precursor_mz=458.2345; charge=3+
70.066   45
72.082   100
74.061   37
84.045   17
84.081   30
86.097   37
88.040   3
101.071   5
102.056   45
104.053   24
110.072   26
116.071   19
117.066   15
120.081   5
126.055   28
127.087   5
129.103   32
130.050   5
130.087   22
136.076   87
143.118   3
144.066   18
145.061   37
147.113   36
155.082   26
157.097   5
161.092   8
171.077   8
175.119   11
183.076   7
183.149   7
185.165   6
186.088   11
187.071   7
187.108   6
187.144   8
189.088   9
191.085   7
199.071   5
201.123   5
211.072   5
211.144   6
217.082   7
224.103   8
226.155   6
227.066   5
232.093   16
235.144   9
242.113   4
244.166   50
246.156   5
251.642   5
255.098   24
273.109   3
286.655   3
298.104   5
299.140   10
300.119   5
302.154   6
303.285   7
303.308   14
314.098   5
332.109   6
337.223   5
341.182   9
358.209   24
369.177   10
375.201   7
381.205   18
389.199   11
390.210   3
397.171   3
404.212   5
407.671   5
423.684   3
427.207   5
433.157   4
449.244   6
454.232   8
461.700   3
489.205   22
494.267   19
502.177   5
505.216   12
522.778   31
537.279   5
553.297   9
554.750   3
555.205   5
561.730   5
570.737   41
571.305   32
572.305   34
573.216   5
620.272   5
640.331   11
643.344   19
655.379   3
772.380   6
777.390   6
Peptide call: SGSPGPLHSVSGYK
Chance of being right: 99%
Modified residues: none; Theoretical neutral mass: 1371.6783 Da; Bonds covered: 9 of 13; Protein: RNA-binding protein 20 (Rbm20, Q3UQS8); Residues: 726-739; Organism: Mus musculus; Stretches of unproven order: S1-G2, P6-L7, S11-Y13
Annotation: immonium V = 72.082 | immonium Y = 136.076 | immonium P = 70.066 | immonium L/I = 86.097 | b2 = 145.061 | y1²⁺ = 74.061 | y1 = 147.113 | y11²⁺ = 571.305 | y1-H2O = 129.103 | y10²⁺ = 522.778 | immonium K-NH3 = 84.081 | immonium H = 110.072 | internal PG = 155.082 | y1-NH3 = 130.087 | y9²⁺ = 494.267 | y11³⁺ = 381.205 | b3 = 232.093 | a2 = 117.066 | y7²⁺ = 389.199 | y6 = 640.331 | y5 = 553.297 | y4 = 454.232 | internal GSP-H2O = 224.103 | internal PL-CO = 183.149 | y7 = 777.390 | internal SV = 187.108 | internal PL = 211.144 | internal PG-CO = 127.087 | internal GSP = 242.113

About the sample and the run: This one is from Mus musculus. Recorded for this sample: strain: TSGFP trophoblast stem cell line; material: trophoblast stem cells; genotype: Tbl1x-3xFlag overexpression; treatment: PD0325901; dose: 3 µM; extract: anti-FLAG co-immunoprecipitation of nuclear extract, on-bead digest; method: Q Exactive HF. The proteins had been digested by trypsin. The fragments were produced by HCD.